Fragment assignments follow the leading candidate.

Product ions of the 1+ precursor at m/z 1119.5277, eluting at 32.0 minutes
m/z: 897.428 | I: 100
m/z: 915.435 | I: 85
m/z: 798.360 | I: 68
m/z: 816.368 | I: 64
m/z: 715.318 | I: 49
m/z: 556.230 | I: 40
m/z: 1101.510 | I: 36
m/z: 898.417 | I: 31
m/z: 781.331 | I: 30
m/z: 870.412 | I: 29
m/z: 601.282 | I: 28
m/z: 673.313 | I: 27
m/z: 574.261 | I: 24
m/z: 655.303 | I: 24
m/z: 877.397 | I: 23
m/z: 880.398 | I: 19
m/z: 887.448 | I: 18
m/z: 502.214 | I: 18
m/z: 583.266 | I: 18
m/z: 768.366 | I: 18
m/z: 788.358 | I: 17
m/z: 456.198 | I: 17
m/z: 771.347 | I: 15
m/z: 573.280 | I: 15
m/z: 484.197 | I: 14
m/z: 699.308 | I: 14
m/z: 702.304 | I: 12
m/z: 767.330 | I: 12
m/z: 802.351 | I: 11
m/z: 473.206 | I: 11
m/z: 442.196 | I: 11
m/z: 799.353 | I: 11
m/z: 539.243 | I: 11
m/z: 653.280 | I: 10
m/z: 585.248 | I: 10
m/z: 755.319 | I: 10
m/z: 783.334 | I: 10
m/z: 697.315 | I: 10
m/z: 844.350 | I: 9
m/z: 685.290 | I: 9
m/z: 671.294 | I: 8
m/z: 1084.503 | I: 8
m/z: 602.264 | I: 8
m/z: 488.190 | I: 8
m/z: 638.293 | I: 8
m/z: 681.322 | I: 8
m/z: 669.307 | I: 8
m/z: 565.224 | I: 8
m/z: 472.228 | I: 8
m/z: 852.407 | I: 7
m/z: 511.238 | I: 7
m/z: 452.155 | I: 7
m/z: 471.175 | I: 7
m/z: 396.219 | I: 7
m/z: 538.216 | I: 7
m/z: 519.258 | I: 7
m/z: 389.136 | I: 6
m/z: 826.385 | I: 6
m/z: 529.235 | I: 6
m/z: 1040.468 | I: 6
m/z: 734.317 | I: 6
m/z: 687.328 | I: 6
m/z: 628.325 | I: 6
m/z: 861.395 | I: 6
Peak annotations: y(4) 519.26, y(8) 877.40, b(5) 502.21, b(6) 601.28, b(7) 715.32, b(8) 816.37, b(9) 915.44, b(5)-H2O 484.20, b(6)-H2O 583.27, b(7)-H2O 697.32, b(8)-H2O 798.36, b(8)-NH3 799.35, b(9)-H2O 897.43, b(9)-NH3 898.42, a(6) 573.28, a(7) 687.33, a(9) 887.45, precursor-H2O 1101.51
Candidate: LESGDVNTVW [99%]
Calculated mass: 1118.5244 Da
Precursor error: -3.6 ppm
Intensity explained: 52%
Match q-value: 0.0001
Residues the ladder does not order: L1-E2, S3-D5

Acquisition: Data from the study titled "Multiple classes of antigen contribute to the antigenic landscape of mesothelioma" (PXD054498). Organism of origin: Homo sapiens. Sample conditions: material: pleural effusion cells; clinical group: epithelioid malignant pleural mesothelioma; extract: HLA class I peptides (W6/32 immunoprecipitation). The analysis was done without digesting the sample with a protease. Measured on Bruker Daltonics timsTOF series.